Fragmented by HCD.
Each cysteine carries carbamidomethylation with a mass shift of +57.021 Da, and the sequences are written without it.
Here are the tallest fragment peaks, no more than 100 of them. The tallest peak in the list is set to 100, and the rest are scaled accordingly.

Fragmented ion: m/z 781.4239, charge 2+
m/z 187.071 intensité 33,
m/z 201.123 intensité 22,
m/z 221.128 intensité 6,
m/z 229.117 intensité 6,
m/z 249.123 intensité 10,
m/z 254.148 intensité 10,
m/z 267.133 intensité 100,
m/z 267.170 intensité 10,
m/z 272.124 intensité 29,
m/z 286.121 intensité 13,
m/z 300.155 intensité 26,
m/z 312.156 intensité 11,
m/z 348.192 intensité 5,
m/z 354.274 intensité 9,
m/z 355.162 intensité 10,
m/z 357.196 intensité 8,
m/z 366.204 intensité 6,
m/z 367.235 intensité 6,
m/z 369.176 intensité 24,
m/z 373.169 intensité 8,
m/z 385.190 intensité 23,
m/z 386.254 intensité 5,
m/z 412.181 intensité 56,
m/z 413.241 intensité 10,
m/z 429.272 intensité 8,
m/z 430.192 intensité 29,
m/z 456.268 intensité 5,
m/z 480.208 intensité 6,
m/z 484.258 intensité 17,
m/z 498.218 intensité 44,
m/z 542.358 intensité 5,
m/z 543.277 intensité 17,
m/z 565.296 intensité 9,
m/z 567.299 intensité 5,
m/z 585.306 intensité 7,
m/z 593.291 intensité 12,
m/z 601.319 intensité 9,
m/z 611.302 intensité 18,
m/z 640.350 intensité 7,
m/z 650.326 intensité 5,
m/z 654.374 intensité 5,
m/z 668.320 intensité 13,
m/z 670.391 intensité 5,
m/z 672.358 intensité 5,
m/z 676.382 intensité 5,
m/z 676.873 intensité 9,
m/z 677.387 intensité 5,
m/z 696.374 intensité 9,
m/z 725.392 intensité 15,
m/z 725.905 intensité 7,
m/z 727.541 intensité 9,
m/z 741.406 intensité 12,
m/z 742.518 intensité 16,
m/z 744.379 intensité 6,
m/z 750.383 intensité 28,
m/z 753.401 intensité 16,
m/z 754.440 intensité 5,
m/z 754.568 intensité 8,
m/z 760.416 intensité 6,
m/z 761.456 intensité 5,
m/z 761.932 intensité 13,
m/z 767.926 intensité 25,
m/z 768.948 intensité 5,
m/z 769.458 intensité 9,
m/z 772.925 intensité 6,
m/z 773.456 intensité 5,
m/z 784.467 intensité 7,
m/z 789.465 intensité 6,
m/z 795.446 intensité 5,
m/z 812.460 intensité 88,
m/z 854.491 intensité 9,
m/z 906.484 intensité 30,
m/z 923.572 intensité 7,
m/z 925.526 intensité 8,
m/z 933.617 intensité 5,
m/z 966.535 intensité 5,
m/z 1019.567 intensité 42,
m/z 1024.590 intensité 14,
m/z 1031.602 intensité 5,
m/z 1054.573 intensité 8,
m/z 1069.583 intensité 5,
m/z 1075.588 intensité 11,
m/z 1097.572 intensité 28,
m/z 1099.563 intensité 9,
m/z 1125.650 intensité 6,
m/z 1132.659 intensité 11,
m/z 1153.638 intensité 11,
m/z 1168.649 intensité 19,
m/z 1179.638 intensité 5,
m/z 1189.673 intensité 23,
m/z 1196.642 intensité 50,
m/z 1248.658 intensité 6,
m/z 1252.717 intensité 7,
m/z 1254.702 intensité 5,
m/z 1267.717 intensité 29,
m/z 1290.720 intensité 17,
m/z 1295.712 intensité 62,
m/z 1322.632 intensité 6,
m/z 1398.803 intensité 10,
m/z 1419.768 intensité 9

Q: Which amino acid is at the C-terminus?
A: Phenylalanine (F).

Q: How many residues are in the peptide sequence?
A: Length: 14 residues.

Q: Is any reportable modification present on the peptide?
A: Yes, this peptide has carbamylation on the N-terminus.

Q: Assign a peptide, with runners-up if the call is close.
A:
- [Carbamyl]-VETGILRPGMVVTF - firm, 99%

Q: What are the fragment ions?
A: 267.133 (y2), 812.460 (b7), 1295.712 (b12), 412.181 (b4-H2O), 1196.642 (b11), 1019.567 (y9), 906.484 (y8), 1267.717 (a12), 272.124 (b2), 430.192 (b4), 1097.572 (b10), 750.383 (y7), 385.190 (PGMV internal), 1189.673 (y11), 201.123 (VT internal), 1168.649 (a11), 484.258 (PGMVV internal), 543.277 (b5), 1290.720 (y12), 286.121 (PGM internal), 1132.659 (y10), 249.123 (y2-H2O), 355.162 (b3-H2O), 1419.768 (y13), 373.169 (b3), 784.467 (a7), 585.306 (PGMVVT internal), 366.204 (y3), 1069.583 (a10), 966.535 (b9), 348.192 (y3-H2O)

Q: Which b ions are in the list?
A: b2, b3, b4, b5, b7, b9, b10, b11 and b12.

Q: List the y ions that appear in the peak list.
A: y2, y3, y7, y8, y9, y10, y11, y12 and y13.